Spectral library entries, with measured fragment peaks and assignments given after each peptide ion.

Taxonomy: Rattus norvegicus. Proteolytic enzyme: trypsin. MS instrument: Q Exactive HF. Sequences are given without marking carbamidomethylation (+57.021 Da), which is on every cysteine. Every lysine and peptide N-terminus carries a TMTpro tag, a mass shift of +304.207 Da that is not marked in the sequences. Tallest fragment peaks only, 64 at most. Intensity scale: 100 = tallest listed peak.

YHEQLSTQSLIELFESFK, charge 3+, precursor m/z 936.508
110.071|7 <H immonium>
120.081|9 <F immonium>
136.076|5 <Y immonium>
230.170|10
233.180|5
305.215|9 <cleaved tag>
440.283|28 <a1>
451.320|33 <y1>
508.341|10
577.341|8 <a2>
598.389|21 <y2>
605.337|37 <b2>
678.447|6
685.421|34 <y3>
734.379|36 <b3>
751.406|8
765.409|5
779.498|5
814.463|29 <y4>
834.443|9 <a4>
862.438|49 <b4>
918.556|5
919.540|23
947.528|11 <a5>
961.532|39 <y5>
965.561|8
975.522|49 <b5>
1044.541|16 <b6-18>
1062.554|23 <b6>
1074.617|22 <y6>
1127.581|11
1145.591|17 <b7-18>
1163.603|10 <b7>
1180.628|9
1185.650|6 <y7-18>
1203.660|25 <y7>
1247.641|7
1273.648|18 <b8-18>
1291.661|27 <b8>
1316.752|13 <y8>
1342.664|11
1359.726|6
1360.682|55 <b9-18>
1378.692|44 <b9>
1445.763|7
1455.749|8
1463.784|11 <a10>
1473.765|45 <b10-18>
1491.778|24 <b10>
1516.864|6 <y10>
1586.847|6 <b11-18>
1604.860|21 <b11>
1733.903|34 <b12>
1742.798|7
1846.988|7 <b13>
2186.000|7
2558.257|5
2577.263|6
2629.266|10
2634.275|6
2646.284|51
2650.296|87
2789.398|8
2806.421|100
Estimated confidence: very strong, 99%

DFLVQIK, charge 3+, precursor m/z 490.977
117.102|3
120.081|5 <F immonium>
196.144|3
197.128|10
214.155|3
226.164|1 <y1^2>
228.134|5 <internal VQ>
230.170|5
233.180|2
282.706|1 <y2^2>
305.214|4 <cleaved tag>
348.257|1
388.288|2
419.239|1
420.241|32 <b1>
450.317|3
451.320|64 <y1>
461.304|1
539.315|10 <a2>
563.402|1
564.404|35 <y2>
566.304|3
567.310|73 <b2>
652.399|19 <a3>
674.452|12 <y3-18>
675.436|15 <y3-17>
679.391|4
680.394|100 <b3>
692.463|13 <y3>
751.468|5 <a4>
756.494|1
779.462|27 <b4>
791.531|2 <y4>
796.488|2
879.525|1 <a5>
907.521|8 <b5>
Estimated confidence: very strong, 99%